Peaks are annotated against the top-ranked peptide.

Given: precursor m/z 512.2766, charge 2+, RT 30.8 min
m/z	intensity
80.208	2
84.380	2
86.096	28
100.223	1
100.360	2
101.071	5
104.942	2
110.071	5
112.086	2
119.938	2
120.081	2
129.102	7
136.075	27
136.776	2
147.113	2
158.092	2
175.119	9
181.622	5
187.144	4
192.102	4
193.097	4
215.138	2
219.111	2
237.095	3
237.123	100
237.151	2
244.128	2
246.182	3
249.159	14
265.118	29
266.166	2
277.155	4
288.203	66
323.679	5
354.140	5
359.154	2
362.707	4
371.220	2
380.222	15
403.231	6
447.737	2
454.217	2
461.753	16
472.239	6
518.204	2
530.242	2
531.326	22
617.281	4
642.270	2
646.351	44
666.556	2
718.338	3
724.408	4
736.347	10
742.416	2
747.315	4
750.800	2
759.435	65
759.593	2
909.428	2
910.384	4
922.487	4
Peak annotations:
m/z 175.119: y1
m/z 288.203: y2
m/z 403.231: y3
m/z 531.326: y4
m/z 266.166: y4²⁺
m/z 646.351: y5
m/z 323.679: y5²⁺
m/z 759.435: y6
m/z 380.222: y6²⁺
m/z 461.753: y7²⁺
m/z 265.118: b2
m/z 736.347: b6
m/z 158.092: y1-NH3
m/z 742.416: y6-NH3
m/z 371.220: y6-H2O²⁺
m/z 718.338: b6-H2O
m/z 237.123: a2
m/z 244.128: int. DK
m/z 249.159: int. YL-CO
m/z 277.155: int. YL
m/z 359.154: int. DKD
m/z 472.239: int. LDKD
m/z 86.096: imm. L/I
m/z 112.086: imm. R-NH3
m/z 136.075: imm. Y
Hits:
1. TYLDKDLR (prob. 0.50)
2. TYLDKDIR (prob. 0.50)

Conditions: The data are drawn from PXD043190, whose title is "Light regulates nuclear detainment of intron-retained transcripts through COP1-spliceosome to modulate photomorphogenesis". The origin of the sample is Arabidopsis thaliana. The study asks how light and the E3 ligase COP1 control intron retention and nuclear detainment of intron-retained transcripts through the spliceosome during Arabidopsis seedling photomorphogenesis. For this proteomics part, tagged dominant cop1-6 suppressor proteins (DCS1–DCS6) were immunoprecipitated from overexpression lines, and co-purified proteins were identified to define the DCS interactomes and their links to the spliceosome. Recorded for this sample: genotype: DCS1 overexpression (YFP tag); treatment: immunoprecipitation bait DCS1 (YFP tag). Peptides were generated by digestion with trypsin. Mass spectrometer: Orbitrap Fusion. Fragmentation method: HCD.